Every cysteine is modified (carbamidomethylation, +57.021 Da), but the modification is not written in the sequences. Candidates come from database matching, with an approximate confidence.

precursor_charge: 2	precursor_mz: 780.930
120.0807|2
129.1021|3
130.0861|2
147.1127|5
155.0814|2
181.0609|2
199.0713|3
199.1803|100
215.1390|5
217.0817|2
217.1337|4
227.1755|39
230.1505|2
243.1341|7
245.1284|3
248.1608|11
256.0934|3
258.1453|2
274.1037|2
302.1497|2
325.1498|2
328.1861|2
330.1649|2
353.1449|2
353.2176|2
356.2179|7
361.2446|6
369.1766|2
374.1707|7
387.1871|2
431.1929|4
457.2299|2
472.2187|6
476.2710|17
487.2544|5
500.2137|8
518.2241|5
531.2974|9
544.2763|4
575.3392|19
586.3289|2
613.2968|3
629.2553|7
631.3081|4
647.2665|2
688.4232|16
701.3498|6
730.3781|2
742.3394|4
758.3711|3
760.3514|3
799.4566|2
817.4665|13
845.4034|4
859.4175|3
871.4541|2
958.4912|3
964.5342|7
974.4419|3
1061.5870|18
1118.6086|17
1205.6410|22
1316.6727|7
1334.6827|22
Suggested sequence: LIESGPFEIVDITK
ID confidence: near certain, 99%
Next best: none
Matched intensity: 84%; Measured neutral mass: 1559.845 Da
Peak labels: 120.0807 = imm F; 129.1021 = y1-H2O; 130.0861 = y1-NH3; 147.1127 = y1; 155.0814 = int. GP; 199.0713 = int. ES-H2O; 199.1803 = a2; 215.1390 = int. IT; 217.0817 = int. ES; 217.1337 = int. PF-CO; 227.1755 = b2; 230.1505 = y2-H2O; 243.1341 = int. IE; 245.1284 = int. PF; 248.1608 = y2; 256.0934 = int. ESG-H2O; 274.1037 = int. ESG; 302.1497 = int. GPF; 328.1861 = int. IVD; 330.1649 = int. IES; 356.2179 = b3; 361.2446 = y3; 374.1707 = int. PFE; 387.1871 = int. IESG; 431.1929 = int. GPFE; 457.2299 = int. EIVD; 476.2710 = y4; 487.2544 = int. PFEI; 531.2974 = y9++; 575.3392 = y5; 688.4232 = y6; 701.3498 = int. PFEIVD; 799.4566 = y7-H2O; 817.4665 = y7; 964.5342 = y8; 1061.5870 = y9; 1118.6086 = y10; 1205.6410 = y11; 1316.6727 = y12-H2O; 1334.6827 = y12

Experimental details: Protein cleavage by trypsin. Tandem mass spectra were obtained on Orbitrap Exploris 480 by means of HCD fragmentation.